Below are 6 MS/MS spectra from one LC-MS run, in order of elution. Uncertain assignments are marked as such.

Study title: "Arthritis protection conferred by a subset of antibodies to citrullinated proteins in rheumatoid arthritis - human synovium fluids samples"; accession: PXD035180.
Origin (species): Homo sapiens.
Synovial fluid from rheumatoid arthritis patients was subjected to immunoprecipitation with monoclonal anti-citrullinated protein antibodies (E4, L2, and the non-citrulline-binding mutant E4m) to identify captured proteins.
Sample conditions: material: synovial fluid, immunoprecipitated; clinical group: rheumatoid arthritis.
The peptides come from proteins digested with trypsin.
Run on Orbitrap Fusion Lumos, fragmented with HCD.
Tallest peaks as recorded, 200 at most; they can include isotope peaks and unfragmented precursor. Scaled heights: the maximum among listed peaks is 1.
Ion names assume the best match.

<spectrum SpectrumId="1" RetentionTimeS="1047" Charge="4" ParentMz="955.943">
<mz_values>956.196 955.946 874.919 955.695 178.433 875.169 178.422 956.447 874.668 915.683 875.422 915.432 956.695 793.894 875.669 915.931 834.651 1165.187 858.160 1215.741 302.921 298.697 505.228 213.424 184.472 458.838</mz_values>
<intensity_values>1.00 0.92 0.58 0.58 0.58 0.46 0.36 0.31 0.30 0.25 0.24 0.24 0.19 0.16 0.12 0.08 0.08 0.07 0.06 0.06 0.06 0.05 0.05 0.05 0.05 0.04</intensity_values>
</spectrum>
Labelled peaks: none
Peptide: no peptide assigned

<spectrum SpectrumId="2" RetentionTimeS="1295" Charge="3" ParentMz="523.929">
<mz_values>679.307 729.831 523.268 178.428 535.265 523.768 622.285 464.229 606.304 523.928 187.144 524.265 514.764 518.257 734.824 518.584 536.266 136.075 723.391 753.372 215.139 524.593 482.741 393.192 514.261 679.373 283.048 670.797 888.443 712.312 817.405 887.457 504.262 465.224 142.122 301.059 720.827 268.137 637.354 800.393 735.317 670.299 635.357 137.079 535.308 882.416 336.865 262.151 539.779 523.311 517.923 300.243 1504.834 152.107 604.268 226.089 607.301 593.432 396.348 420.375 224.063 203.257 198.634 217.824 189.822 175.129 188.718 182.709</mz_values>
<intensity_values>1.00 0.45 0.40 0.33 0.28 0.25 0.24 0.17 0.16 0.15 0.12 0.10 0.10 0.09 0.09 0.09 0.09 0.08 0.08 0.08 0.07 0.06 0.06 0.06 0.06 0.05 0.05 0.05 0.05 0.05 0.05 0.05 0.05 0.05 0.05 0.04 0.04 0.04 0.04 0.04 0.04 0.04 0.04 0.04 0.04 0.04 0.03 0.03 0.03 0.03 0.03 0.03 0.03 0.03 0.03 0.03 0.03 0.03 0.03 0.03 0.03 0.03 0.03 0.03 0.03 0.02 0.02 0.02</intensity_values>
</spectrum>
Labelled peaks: 262.151 = y2, 268.137 = y5++, 393.192 = y3, 464.229 = y4, 482.741 = b8++, 517.923 = parent-H2O+++, 518.257 = b9++, 523.928 = parent+++, 524.265 = parent+++ iso1, 535.265 = y5, 536.266 = y5 iso1, 606.304 = y6, 753.372 = y7, 817.405 = b7, 882.416 = y8
Peptide: KTKNSEEFAAAMSR [99%]

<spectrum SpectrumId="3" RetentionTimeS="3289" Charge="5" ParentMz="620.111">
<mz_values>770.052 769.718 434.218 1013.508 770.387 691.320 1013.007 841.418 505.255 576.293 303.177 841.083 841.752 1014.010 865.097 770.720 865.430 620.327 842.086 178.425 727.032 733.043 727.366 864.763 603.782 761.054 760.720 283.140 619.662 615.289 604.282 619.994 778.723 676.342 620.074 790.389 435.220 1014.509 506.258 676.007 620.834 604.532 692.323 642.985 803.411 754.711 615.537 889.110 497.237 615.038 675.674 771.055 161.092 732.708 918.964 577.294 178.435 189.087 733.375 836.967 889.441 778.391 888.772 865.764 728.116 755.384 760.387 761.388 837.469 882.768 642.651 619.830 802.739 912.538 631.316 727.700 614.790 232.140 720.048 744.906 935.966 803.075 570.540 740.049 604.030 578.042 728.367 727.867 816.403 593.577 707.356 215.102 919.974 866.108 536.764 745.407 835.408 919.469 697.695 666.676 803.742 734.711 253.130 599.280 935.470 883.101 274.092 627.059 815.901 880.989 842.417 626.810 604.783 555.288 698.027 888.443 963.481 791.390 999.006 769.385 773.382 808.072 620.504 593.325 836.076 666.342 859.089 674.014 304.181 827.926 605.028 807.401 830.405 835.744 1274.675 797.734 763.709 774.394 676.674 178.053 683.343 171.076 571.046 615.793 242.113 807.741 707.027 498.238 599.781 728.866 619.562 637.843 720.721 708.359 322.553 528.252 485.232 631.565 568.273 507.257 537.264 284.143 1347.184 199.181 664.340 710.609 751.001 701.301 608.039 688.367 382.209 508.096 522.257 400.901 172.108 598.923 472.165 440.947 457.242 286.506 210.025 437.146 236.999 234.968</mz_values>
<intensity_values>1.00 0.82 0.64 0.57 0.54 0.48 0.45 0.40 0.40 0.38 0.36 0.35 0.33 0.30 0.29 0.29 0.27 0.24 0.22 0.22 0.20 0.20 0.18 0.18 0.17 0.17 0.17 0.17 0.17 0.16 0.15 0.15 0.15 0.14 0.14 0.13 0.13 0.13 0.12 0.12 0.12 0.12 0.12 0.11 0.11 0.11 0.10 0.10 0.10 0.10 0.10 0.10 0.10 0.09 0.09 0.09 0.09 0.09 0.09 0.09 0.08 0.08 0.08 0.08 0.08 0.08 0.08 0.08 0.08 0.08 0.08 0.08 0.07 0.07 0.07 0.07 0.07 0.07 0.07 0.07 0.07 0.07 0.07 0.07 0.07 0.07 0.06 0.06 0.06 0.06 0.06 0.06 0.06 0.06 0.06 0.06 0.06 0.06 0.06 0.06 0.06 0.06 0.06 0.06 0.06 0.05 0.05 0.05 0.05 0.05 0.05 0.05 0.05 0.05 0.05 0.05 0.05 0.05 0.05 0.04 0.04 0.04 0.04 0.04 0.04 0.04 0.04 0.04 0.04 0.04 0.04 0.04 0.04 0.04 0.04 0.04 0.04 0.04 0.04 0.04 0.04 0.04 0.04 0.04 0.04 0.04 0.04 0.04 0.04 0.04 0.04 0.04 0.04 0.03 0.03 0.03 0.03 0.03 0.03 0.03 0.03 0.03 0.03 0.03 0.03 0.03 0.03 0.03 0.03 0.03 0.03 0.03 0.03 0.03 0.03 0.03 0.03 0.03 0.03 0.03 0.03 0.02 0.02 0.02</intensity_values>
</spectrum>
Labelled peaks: 161.092 = a2, 171.076 = b2-H2O, 189.087 = b2, 215.102 = internal-VD, 232.140 = y2, 242.113 = b3-H2O, 253.130 = y5++, 283.140 = internal-PGQ, 284.143 = internal-PGQ iso1, 303.177 = y3, 304.181 = y3 iso1, 382.209 = internal-VPGQ, 434.218 = y4, 435.220 = y4 iso1, 497.237 = internal-PGQVD, 498.238 = internal-PGQVD iso1, 505.255 = y5, 506.258 = y5 iso1, 507.257 = y5 iso2, 528.252 = y11-NH3++, 536.764 = y11++, 537.264 = y11++ iso1, 568.273 = internal-PGQVDA, 576.293 = y6, 577.294 = y6 iso1, 642.651 = b17+++, 642.985 = b17+++ iso1, 675.674 = b18+++, 676.007 = b18+++ iso1, 676.342 = b18+++ iso2, 676.674 = b18+++ iso3, 683.343 = y14++, 691.320 = y7, 692.323 = y7 iso1, 727.032 = b20+++, 727.366 = b20+++ iso1, 727.700 = b20+++ iso2, 769.718 = b21+++, 770.052 = b21+++ iso1, 770.387 = b21+++ iso2, 770.720 = b21+++ iso3, 790.389 = y8, 791.390 = y8 iso1, 802.739 = b22+++, 803.075 = b22+++ iso1, 803.411 = b22+++ iso2, 803.742 = b22+++ iso3, 841.083 = b23+++, 841.418 = b23+++ iso1, 841.752 = b23+++ iso2, 842.086 = b23+++ iso3, 864.763 = b24+++, 865.097 = b24+++ iso1, 865.430 = b24+++ iso2, 865.764 = b24+++ iso3, 888.443 = b25+++, 888.772 = b25+++ iso1, 889.110 = b25+++ iso2, 889.441 = b25+++ iso3, 963.481 = b17++, 1013.007 = b18++, 1013.508 = b18++ iso1, 1014.010 = b18++ iso2, 1014.509 = b18++ iso3
Peptide: TSAGTRQPQFISRDWHGVPGQVDAAMAGR [90%]

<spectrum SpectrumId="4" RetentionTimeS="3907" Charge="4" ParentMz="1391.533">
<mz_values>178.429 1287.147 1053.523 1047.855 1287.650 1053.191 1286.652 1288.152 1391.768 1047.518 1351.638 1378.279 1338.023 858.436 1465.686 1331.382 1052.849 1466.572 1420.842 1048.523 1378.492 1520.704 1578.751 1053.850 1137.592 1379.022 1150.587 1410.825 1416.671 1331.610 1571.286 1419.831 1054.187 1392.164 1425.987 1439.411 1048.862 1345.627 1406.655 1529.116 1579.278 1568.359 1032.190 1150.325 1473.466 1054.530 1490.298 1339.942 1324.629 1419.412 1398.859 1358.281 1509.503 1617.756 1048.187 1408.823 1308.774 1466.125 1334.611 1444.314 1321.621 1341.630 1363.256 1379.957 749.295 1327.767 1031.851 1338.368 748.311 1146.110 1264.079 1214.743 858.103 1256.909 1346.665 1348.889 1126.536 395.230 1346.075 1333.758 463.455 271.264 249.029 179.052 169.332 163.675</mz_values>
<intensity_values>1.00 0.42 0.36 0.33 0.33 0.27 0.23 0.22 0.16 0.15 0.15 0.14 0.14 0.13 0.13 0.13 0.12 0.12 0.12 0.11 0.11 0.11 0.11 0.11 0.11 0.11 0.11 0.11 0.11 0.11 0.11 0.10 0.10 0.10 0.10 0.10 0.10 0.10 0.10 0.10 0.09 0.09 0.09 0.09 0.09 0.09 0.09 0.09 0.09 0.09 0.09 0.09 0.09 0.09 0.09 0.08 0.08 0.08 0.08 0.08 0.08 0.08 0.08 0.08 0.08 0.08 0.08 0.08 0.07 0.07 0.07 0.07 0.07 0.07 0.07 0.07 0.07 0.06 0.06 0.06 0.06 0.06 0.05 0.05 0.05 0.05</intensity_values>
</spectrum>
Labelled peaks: none
Peptide: unidentified

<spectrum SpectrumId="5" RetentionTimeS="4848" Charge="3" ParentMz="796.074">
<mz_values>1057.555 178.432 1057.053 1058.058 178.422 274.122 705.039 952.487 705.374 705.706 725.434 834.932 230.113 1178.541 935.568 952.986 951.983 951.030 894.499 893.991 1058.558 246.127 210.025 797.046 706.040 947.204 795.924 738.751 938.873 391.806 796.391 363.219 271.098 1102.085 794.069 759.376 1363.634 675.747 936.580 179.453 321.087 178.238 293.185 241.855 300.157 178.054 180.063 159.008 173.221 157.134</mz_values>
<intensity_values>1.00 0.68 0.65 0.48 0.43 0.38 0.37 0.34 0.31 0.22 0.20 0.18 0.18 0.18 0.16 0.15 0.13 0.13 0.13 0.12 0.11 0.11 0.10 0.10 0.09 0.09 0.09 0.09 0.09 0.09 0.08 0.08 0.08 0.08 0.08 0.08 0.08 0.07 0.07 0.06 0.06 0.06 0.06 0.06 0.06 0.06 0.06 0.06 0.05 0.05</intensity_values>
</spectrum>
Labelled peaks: 246.127 = a2, 274.122 = b2, 363.219 = y6++, 705.039 = y19+++, 705.374 = y19+++ iso1, 705.706 = y19+++ iso2, 706.040 = y19+++ iso3, 725.434 = y6, 834.932 = y15++, 935.568 = y8, 936.580 = y8 iso1, 951.983 = y17++, 1057.053 = y19++, 1057.555 = y19++ iso1, 1058.058 = y19++ iso2, 1058.558 = y19++ iso3
Peptide: LC(+57.02)PLSFGEGVEFDPLPPKEVR [90%]

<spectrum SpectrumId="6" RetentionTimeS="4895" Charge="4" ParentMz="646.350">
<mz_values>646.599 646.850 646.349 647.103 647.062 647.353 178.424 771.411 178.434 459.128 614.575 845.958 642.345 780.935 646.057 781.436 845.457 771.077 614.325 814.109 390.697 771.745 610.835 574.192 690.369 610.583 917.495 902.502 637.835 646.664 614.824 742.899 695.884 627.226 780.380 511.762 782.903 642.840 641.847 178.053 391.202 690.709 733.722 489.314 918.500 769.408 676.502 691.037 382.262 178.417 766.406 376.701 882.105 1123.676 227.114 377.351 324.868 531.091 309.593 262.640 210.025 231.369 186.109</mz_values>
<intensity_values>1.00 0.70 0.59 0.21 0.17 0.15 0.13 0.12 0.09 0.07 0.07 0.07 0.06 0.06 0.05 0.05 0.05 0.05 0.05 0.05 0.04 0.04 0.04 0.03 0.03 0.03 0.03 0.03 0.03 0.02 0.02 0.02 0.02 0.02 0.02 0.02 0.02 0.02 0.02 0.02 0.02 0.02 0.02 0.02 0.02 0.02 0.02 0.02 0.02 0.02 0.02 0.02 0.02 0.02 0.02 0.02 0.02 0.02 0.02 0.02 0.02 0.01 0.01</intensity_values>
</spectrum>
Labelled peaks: 390.697 = b6++, 391.202 = b6++ iso1, 489.314 = y4, 511.762 = b8++, 610.583 = y20++++, 610.835 = y20++++ iso1, 637.835 = b11-NH3++, 641.847 = parent-H2O++++, 646.349 = parent++++, 646.599 = parent++++ iso1, 646.850 = parent++++ iso2, 647.103 = parent++++ iso3, 690.369 = y17+++, 690.709 = y17+++ iso1, 691.037 = y17+++ iso2, 695.884 = y11++, 771.077 = y19+++, 771.411 = y19+++ iso1, 771.745 = y19+++ iso2, 780.935 = y13++, 781.436 = y13++ iso1, 845.457 = y14++, 845.958 = y14++ iso1, 917.495 = y7, 918.500 = y7 iso1
Peptide: (+42.01)-TKLEEHLEGIVNIFHQYSVRK [80%] / TK(+42.01)LEEHLEGIVNIFHQYSVRK [10%]
The site of the modification is ambiguous.